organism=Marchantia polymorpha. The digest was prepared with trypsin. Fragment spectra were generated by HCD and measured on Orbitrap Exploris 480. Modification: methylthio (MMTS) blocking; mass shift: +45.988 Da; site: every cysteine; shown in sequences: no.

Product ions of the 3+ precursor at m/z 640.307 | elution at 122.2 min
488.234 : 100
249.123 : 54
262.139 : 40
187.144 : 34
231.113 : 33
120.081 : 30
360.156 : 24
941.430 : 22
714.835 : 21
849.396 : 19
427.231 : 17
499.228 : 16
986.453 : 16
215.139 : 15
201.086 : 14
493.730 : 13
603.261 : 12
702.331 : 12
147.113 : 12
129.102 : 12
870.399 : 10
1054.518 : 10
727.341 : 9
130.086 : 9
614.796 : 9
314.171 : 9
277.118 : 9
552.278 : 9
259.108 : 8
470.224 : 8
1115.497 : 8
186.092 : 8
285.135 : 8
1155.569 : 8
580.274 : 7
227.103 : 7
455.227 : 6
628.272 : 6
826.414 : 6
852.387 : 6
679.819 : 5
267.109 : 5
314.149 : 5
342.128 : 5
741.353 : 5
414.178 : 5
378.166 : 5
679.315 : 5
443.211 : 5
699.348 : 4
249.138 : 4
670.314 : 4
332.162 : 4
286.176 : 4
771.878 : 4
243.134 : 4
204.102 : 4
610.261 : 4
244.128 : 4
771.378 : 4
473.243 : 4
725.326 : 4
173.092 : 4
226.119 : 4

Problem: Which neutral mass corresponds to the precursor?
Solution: 1917.899 Da, from (m/z − 1.00728) × 3.

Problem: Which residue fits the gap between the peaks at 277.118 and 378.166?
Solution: The residue mass of threonine (T) is 101.048, which matches the gap of 101.048.

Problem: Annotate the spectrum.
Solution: 147.113 [y1] | 262.139 [y2] | 488.234 [y4] | 603.261 [y5] | 702.331 [y6] | 849.396 [y7] | 986.453 [y8] | 493.730 [y8++] | 1115.497 [y9] | 614.796 [y10++] | 679.315 [y11++] | 714.835 [y12++] | 771.378 [y13++] | 277.118 [b2] | 378.166 [b3] | 129.102 [y1-H2O] | 130.086 [y1-NH3] | 244.128 [y2-H2O] | 470.224 [y4-H2O] | 670.314 [y11-H2O++] | 259.108 [b2-H2O] | 360.156 [b3-H2O] | 473.243 [b4-H2O] | 249.123 [a2] | 173.092 [AE-CO internal] | 187.144 [TL-CO internal] | 201.086 [AE internal] | 215.139 [TL internal] | 227.103 [PE internal] | 243.134 [EI internal] | 267.109 [EH internal] | 285.135 [HF internal] | 286.176 [TLA internal] | 314.171 [LAE internal] | 342.128 [DPE internal] | 414.178 [EHF internal] | 443.211 [AEIE internal] | 499.228 [HFVD internal] | 120.081 [immonium F] | 679.819 [y11++ isotope] | 771.878 [y13++ isotope]

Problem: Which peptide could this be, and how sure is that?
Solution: EFTLAEIEHFVDPEDK
ID confidence: 99%
Alternatives: none